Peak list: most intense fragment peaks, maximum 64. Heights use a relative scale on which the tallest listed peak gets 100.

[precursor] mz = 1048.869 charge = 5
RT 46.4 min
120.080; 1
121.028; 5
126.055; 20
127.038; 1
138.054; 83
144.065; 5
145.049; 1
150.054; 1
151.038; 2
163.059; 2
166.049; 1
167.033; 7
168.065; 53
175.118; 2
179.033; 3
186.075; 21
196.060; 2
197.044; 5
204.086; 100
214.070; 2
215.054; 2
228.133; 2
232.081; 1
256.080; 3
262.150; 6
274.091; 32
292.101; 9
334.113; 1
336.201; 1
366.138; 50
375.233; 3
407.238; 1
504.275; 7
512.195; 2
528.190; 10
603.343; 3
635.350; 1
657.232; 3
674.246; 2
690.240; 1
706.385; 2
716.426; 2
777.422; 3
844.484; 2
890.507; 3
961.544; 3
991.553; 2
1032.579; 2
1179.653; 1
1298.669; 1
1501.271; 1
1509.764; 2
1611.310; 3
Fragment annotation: y1 +R at 175.118, y2 +S at 262.150, y3 +I at 375.233, y4 +E at 504.275, y5 +V at 603.343, y6 +L at 716.426, y7 +Q at 844.484, y8 +F at 991.553, y11 +GSY at 1298.669, b3 +VVH at 336.201, b4 +A at 407.238, b6 +VE at 635.350, b7 +A at 706.385, b8 +A at 777.422, b9 +L at 890.507, b10 +A at 961.544, b11 +A at 1032.579, b12 +F at 1179.653, HexNAc fragment oxonium at 138.054, HexNAc fragment oxonium at 144.065, HexNAc-2H2O oxonium at 168.065, HexNAc-H2O oxonium at 186.075, HexNAc oxonium at 204.086, NeuAc-H2O oxonium at 274.091, NeuAc oxonium at 292.101, HexHexNAc oxonium at 366.138, HexHexNAcFuc oxonium at 512.195, Hex2HexNAc oxonium at 528.190, HexHexNAcNeuAc oxonium at 657.232, Y0^2+ at 1509.764, Y1^2+ at 1611.310, immonium F at 120.080
Suggested sequence: VVHAVEAALAAFNAQNN(+2221.79)GSYFQLVEISR
Match confidence: fairly high
Alternatives: none
Modified residues: an N-glycan of composition HexNAc4Hex6Fuc1NeuAc1 on N17; Elemental formula: C220H347N43O103; Backbone bonds with an ion: 18 of 27; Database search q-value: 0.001; From protein: Alpha-2-HS-glycoprotein (AHSG, A0A5F5Q0V8); Protein's organism: Equus caballus; Measured neutral mass: 5239.309 Da; Order not fixed by the main ion series: V1-H3, V5-E6, N13-N17, G18-Y20

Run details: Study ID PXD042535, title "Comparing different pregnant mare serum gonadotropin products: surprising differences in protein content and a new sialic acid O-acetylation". The sample under study is from Equus caballus. Conditions of this sample: material: pregnant mare serum gonadotropin product; product: company A. Protease: trypsin. Measurements were performed with Q Exactive as the instrument.